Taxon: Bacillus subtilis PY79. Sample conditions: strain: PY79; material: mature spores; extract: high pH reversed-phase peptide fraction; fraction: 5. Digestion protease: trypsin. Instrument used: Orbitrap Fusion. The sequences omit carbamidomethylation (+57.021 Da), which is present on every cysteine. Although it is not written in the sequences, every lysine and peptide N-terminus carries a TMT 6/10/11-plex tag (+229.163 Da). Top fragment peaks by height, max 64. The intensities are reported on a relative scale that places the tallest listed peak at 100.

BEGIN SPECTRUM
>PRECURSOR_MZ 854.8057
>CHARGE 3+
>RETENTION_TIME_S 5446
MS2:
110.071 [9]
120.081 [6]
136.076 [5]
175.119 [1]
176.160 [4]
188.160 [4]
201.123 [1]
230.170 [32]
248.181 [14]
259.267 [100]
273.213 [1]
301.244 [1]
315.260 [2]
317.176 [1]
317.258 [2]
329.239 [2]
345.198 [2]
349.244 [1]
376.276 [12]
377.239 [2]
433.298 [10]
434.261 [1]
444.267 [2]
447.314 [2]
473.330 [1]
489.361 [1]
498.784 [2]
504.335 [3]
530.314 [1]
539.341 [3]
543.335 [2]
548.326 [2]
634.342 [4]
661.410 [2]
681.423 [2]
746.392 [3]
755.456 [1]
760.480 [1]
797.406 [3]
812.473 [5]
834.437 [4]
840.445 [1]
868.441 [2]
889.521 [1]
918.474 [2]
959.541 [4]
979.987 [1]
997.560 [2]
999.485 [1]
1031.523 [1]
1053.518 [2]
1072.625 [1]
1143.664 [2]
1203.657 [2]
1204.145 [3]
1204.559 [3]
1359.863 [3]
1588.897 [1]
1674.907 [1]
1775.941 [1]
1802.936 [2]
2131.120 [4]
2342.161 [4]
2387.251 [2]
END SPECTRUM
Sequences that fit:
1) FGAEYAYGDIKEVIDGK - 99%
Modifications: only the fixed ones
Chemical formula: C110[13C]12H187N22[15N]3O34
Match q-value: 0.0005
Source protein: Thioredoxin reductase (trxB, P80880)
Organism: Bacillus subtilis
Observed mass: 2561.395 Da
Order taken from the database: A3-E4, Y7-D9, I10-K11
Assignments: 230.170 (tag ion) | 376.276 (y1) | 433.298 (y2) | 120.081 (Imm-F) | 136.076 (Imm-Y) | 634.342 (b4) | 1359.863 (y8) | 797.406 (b5) | 868.441 (b6) | 548.326 (y3) | 377.239 (b1) | 661.410 (y4) | 1802.936 (b12) | 434.261 (b2) | 760.480 (y5) | 889.521 (y6) | 530.314 (y3-H2O) | 840.445 (a6) | 349.244 (a1)